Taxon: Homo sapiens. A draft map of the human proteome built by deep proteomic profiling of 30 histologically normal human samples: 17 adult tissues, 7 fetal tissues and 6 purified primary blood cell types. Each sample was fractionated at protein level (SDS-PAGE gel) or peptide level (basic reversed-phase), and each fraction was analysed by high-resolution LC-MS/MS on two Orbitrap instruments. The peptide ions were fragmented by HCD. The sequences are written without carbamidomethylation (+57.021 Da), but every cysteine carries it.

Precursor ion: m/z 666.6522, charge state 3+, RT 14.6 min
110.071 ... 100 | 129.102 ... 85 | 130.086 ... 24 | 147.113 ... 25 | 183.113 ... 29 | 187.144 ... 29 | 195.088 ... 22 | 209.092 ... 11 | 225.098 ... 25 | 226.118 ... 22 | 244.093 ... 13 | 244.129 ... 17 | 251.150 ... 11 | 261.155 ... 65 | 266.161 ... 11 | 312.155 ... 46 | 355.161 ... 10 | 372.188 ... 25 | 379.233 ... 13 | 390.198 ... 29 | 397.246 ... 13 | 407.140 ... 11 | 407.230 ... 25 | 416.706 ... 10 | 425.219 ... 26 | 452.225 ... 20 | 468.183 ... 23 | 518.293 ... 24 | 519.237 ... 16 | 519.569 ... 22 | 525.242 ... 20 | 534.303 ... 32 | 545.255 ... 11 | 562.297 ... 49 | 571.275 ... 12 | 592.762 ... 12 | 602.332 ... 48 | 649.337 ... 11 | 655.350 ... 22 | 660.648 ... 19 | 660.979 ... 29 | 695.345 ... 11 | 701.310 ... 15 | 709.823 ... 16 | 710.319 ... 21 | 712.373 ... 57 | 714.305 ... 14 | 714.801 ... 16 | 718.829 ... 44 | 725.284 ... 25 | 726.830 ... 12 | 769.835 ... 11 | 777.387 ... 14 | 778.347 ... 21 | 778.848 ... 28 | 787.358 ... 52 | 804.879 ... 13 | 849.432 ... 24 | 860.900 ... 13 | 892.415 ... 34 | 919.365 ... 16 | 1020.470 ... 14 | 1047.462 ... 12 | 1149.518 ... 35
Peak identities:
imm. H 110.07
y1-H2O 129.10
y1-NH3 130.09
y1 147.11
a2 183.11
internal HG 195.09
internal HS 225.10
internal QD 244.09
y2-NH3 244.13
internal IH 251.15
y2 261.16
internal HK 266.16
b3 312.16
y3-H2O 372.19
y3 390.20
b4-H2O 407.23
y7-NH3^2 416.71
y7^2 425.22
internal GHKE 452.23
internal HSQD 468.18
y4 518.29
a5 534.30
y9-NH3^2 545.26
b5 562.30
y5 655.35
p-H2O^3 660.65
p-NH3^3 660.98
y6-NH3 695.35
y12-H2O^2 709.82
y12-NH3^2 710.32
y6 712.37
y12^2 718.83
b7 777.39
y13-H2O^2 778.35
y13-NH3^2 778.85
y13^2 787.36
b14^2 804.88
y7 849.43
b8 892.42
b9 1020.47
b10 1149.52
Plausible peptides:
  [-17.0265]-QVTIHSQDQEHGHKENK: 0.99
Modifications: cyclisation to pyroglutamate on the N-terminus
Calculated mass: 1996.9351 Da
Measured neutral mass: 1996.935 Da